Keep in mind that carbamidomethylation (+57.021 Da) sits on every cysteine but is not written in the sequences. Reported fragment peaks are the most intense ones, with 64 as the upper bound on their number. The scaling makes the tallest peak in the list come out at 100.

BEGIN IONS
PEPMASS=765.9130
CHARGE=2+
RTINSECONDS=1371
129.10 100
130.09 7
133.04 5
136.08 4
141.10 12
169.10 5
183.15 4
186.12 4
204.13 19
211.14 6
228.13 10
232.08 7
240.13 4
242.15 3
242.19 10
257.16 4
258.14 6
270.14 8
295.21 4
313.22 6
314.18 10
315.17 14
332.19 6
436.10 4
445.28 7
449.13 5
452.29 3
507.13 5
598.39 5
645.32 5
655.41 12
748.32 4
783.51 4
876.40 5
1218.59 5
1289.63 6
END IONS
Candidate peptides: not identified

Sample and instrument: Species: Equus caballus. Sample conditions: material: synovial fluid; extract: native (no depletion). The proteins had been digested by trypsin. The spectra were recorded on Q Exactive.